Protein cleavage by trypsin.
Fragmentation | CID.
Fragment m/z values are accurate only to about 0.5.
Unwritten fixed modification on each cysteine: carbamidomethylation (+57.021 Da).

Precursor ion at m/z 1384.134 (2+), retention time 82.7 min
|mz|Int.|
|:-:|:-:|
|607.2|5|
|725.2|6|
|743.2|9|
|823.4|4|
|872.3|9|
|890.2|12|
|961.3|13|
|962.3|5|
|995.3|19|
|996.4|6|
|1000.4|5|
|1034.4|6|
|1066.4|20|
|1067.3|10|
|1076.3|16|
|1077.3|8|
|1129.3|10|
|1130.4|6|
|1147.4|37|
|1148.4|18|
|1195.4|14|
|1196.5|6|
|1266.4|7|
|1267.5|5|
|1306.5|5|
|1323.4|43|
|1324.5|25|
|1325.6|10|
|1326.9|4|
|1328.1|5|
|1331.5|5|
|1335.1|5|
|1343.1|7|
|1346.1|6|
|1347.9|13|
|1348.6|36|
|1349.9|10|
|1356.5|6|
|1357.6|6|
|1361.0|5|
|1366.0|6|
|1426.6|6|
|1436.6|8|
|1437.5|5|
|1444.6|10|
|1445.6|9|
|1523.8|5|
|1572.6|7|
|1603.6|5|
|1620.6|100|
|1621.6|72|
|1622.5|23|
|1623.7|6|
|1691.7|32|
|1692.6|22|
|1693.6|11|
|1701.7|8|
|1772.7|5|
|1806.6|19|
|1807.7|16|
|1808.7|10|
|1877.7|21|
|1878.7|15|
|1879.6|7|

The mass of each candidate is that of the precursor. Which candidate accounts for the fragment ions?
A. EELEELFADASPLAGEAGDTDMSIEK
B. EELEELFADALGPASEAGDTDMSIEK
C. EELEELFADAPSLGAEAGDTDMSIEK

C - EELEELFADAPSLGAEAGDTDMSIEK. Matching the b and y ions to the spectrum gives 21 for A, 17 for B and 23 for C.

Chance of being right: 0.99
Labelled peaks: 607.2 -> y5+; 725.2 -> b6-H2O+; 743.2 -> b6+; 823.4 -> y7+; 872.3 -> b7-H2O+; 890.2 -> b7+; 961.3 -> b8+; 962.3 -> b8+ 13C; 995.3 -> y9+; 996.4 -> y9+ 13C; 1066.4 -> y10+; 1067.3 -> y10+ 13C; 1076.3 -> b9+; 1077.3 -> b9+ 13C; 1129.3 -> b10-H2O+; 1147.4 -> b10+; 1148.4 -> b10+ 13C; 1195.4 -> y11+; 1196.5 -> y11+ 13C; 1266.4 -> y12+; 1267.5 -> y12+ 13C; 1306.5 -> y13-NH3+; 1323.4 -> y13+; 1324.5 -> y13+ 13C; 1331.5 -> b12+; 1426.6 -> b13-H2O+; 1436.6 -> y14+; 1437.5 -> y14+ 13C; 1444.6 -> b13+; 1445.6 -> b13+ 13C; 1572.6 -> b15+; 1603.6 -> y16-NH3+; 1620.6 -> y16+; 1621.6 -> y16+ 13C; 1691.7 -> y17+; 1692.6 -> y17+ 13C; 1701.7 -> b16+; 1772.7 -> b17+; 1806.6 -> y18+; 1807.7 -> y18+ 13C; 1877.7 -> y19+; 1878.7 -> y19+ 13C